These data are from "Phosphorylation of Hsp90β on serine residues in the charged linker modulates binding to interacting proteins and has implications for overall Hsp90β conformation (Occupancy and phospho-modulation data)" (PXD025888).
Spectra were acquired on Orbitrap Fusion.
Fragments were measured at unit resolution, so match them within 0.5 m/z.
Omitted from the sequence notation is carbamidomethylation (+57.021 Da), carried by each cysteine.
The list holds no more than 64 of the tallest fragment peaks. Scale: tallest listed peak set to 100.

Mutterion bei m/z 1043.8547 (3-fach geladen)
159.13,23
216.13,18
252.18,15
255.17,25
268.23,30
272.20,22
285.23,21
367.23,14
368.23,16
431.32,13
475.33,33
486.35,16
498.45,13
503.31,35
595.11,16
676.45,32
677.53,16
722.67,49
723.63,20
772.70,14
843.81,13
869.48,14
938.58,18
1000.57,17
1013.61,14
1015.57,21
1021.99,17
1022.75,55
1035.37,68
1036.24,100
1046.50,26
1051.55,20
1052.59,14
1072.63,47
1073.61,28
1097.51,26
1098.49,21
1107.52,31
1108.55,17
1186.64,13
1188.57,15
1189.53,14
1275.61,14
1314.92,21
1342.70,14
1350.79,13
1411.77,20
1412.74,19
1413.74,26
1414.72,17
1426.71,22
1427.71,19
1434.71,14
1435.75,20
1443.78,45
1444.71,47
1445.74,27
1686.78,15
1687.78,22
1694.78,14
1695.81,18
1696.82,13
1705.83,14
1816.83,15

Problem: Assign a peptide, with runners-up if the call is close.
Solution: DK[+8.0142]NHPAVVMWSVANEPASHLESAGYYLK[+8.0142]
How sure: 0.99
Could also be: -

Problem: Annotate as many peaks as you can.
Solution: [(722.67, "b13(2+) or y13(2+)"), (1443.78, "y13 or b13"), (503.31, "b4"), (475.33, "a4"), (268.23, "y2"), (159.13, "imm(W)"), (1426.71, "b13-NH3 or y13-NH3"), (1051.55, "y9"), (938.58, "y8"), (216.13, "y3(2+)"), (1000.57, "b9"), (486.35, "b4-NH3"), (595.11, "y10(2+)"), (252.18, "b2"), (1686.78, "y15 or b15"), (1188.57, "y10"), (1052.59, "y9 13C"), (869.48, "b8"), (1189.53, "y10 13C"), (1275.61, "y11"), (431.32, "y3"), (843.81, "y15(2+) or b15(2+)"), (1186.64, "b10")]

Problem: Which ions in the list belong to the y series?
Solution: y2, y3, y8, y9, y10 and y11.

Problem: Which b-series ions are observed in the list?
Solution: b2, b4, b8, b9 and b10.

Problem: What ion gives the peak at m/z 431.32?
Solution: m/z 431.32 is due to y3, that is, the last 3 residues (YLK), charge 1+.